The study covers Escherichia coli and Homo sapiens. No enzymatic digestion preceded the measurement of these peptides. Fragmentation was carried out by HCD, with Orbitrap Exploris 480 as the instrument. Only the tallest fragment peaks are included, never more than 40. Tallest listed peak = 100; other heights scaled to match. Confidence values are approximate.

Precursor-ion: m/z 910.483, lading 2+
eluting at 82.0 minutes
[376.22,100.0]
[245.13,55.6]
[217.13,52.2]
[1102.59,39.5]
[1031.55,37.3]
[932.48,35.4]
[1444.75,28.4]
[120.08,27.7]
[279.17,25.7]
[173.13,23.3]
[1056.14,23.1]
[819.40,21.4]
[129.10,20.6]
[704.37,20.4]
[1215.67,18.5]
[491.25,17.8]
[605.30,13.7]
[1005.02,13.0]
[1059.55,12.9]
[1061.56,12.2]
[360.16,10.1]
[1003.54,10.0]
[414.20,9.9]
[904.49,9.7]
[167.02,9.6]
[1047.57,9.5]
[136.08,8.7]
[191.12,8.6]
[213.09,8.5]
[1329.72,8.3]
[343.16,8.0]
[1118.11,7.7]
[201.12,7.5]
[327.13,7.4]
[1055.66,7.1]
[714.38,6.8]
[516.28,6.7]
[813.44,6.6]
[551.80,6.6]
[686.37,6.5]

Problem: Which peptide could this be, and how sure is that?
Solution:
* AFNSGKVDIVAINDPFI: 0.99

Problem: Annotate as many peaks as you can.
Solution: 279.17 y_2; 376.22 y_3; 491.25 y_4; 605.30 b_6; 704.37 b_7; 819.40 b_8; 932.48 b_9; 1031.55 b_10; 516.28 b_10^2; 1102.59 b_11; 551.80 b_11^2; 1215.67 b_12; 1329.72 b_13; 1444.75 b_14; 686.37 b_7-18; 191.12 a_2; 904.49 a_9; 213.09 DP internal; 217.13 PF-28 internal; 245.13 PF internal; 327.13 NDP internal; 343.16 IND internal; 360.16 DPF internal; 414.20 AIND internal; 120.08 imm F

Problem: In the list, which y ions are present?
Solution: y2, y3 and y4.

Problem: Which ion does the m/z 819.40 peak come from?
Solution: m/z 819.40 corresponds to b_8, i.e. the first 8 residues (AFNSGKVD), charge 1+.